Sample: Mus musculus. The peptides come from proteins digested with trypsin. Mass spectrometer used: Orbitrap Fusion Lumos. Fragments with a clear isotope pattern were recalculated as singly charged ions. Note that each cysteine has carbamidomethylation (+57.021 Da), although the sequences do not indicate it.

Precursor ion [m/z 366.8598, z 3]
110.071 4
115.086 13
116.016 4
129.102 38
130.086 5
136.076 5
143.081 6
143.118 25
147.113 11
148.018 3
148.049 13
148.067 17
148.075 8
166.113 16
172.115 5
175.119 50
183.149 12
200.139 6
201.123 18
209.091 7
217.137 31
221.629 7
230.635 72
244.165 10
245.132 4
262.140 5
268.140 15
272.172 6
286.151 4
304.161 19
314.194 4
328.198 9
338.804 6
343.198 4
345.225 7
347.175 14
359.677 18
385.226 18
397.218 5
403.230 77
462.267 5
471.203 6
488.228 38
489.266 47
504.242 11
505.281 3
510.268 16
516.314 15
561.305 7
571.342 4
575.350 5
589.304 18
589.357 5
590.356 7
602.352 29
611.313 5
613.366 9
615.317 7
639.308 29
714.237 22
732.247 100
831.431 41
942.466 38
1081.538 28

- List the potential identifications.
    (pyro)-QRLEEERR, probability 99%

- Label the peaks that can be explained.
  230.635: y3++
175.119: y1
831.431: y6
639.308: b5
359.677: y5++
589.304: y4
510.268: b4
166.113: y2++
268.140: b2
221.629: y3-H2O++
611.313: a5
286.151: y4-H2O++
314.194: y2-NH3